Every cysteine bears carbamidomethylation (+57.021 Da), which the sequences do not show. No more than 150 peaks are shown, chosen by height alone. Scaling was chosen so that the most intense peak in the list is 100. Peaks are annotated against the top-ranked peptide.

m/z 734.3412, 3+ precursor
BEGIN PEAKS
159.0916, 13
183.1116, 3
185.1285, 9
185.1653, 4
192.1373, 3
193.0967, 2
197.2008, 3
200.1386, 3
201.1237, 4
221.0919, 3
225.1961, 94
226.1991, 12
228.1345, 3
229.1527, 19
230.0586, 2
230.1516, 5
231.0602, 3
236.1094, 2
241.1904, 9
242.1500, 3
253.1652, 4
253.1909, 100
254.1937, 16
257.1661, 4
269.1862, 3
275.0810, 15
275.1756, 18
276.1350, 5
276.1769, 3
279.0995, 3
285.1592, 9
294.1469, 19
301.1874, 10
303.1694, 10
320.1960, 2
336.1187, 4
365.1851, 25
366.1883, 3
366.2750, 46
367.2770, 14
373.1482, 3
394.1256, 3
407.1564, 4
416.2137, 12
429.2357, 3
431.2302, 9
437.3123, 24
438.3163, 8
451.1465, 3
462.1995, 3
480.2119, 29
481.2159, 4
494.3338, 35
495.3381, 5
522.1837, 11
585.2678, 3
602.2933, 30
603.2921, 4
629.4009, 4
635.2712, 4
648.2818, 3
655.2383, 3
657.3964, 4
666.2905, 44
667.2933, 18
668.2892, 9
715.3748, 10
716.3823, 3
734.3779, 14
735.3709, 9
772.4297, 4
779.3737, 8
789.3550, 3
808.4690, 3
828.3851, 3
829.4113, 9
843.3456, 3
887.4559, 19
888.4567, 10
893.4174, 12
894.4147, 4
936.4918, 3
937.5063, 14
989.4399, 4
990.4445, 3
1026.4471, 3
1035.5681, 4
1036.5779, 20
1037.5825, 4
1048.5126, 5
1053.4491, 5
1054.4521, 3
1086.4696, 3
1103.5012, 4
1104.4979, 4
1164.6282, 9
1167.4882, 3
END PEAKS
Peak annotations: Imm-W (159.0916); int(LA) (185.1285); int(GY-CO) (193.0967); int(NI-CO) (200.1386); int(GY) (221.0919); a2 (225.1961); a2 M+1 (226.1991); int(NI) (228.1345); y2-CH4SO (230.1516); int(DD) (231.0602); int(LAG) (242.1500); b2 (253.1909); b2 M+1 (254.1937); int(NC) (275.0810); y2-H2O (276.1350); int(YD) (279.0995); y2 (294.1469); y3-CH4SO (301.1874); int(GYD) (336.1187); y3 (365.1851); y3 M+1 (366.1883); b3 (366.2750); b3 M+1 (367.2770); int(WDA) (373.1482); int(YDD) (394.1256); int(AGYD) (407.1564); y4-CH4SO (416.2137); b4 (437.3123); b4 M+1 (438.3163); int(GYDD) (451.1465); y4-H2O (462.1995); y4 (480.2119); y4 M+1 (481.2159); b5 (494.3338); b5 M+1 (495.3381); y5-CH4SO (602.2933); y5-CH4SO M+1 (603.2921); a6 (629.4009); y5-H2O (648.2818); b6 (657.3964); y5 (666.2905); y5 M+1 (667.2933); y6-CH4SO (715.3748); y6-CH4SO M+1 (716.3823); b7 (772.4297); y6 (779.3737); b8 (887.4559); b8 M+1 (888.4567); y7 (893.4174); y7 M+1 (894.4147); y8 (1053.4491); y8 M+1 (1054.4521); y9 (1167.4882)
Candidate: (+26)-LLLAGYDDFNCNIWDAM(ox)K, 0.90
Modified residues: an acetaldehyde adduct on the N-terminus and oxidation on M17
Precursor error: +2.2 ppm
Explained intensity: 73%
Cleavages seen: 15 of 17
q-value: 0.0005
Protein match: Guanine nucleotide-binding protein G(I)/G(S)/G(T) subunit beta-2 (Gnb2, P62880)
Residues: 284-301
Order not shown by the fragments: L1-L2, M17-K18

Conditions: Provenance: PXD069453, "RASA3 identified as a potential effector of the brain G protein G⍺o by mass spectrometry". The specimen is from Mus musculus. Whole brain lysate pretreated with GDP or GTPγS; anti-Gαo or control IgG crosslinked-bead IP; short SDS-PAGE gel plug, in-gel trypsin digestion; nanoACQUITY UPLC C18, Q Exactive Plus DDA HCD. Experimental condition: material: whole brain lysate immunoprecipitate; treatment: anti-Gαo IP, GDP; dose: 100 µM nucleotide; extract: gel plug in-gel tryptic digest. Digest: trypsin. Instrument: Q Exactive Plus.